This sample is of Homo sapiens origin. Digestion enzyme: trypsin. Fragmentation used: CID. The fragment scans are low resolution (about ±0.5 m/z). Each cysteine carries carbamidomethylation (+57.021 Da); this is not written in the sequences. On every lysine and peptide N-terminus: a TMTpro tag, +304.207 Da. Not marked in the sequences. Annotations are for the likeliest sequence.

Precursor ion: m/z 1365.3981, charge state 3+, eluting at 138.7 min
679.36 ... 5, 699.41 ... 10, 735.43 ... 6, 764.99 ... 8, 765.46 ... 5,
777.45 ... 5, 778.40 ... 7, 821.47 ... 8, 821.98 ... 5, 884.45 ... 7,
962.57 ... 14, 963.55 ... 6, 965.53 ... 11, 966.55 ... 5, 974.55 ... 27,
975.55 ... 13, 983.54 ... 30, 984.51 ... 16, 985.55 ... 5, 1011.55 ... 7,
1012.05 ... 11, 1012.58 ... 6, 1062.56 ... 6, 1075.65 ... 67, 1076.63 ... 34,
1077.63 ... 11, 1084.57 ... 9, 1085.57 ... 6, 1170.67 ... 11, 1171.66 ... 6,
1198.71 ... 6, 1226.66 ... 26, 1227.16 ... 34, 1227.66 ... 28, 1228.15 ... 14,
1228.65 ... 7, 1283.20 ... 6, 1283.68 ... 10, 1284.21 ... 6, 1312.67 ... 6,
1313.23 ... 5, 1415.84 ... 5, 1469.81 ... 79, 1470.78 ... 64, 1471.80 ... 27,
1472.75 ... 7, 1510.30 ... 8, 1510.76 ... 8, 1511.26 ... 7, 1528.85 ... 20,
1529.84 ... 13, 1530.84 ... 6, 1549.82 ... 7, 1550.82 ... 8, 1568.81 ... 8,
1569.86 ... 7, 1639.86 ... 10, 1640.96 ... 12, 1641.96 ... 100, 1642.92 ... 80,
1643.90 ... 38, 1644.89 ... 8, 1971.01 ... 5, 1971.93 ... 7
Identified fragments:
1641.96 b14
1642.92 b14 isotope
1469.81 y14
1075.65 b8
1470.78 y14 isotope
1076.63 b8 isotope
1227.66 b22++
974.55 y9
1226.66 y24++ or b10-NH3
1528.85 b13
962.57 b7
975.55 y9 isotope
1529.84 b13 isotope
1640.96 y16 isotope
1170.67 y11
1639.86 y16
764.99 b13++
1510.76 b28++
1568.81 y15
1550.82 y15-H2O
1011.55 y20++
1971.93 b17 isotope
1569.86 y15 isotope
778.40 y7
1283.20 y25++
735.43 y14++
1312.67 b24++
1171.66 y11 isotope
1062.56 y21++
963.55 b7 isotope
1971.01 b17
1415.84 b12
777.45 b5
679.36 y6
Leading candidate: AMQAAGQIPATALLPTMTPDGLAVTPTPVPVVGSQMTR isolated at M+1 70%
Observed mass: 4093.172 Da (M+1 peak)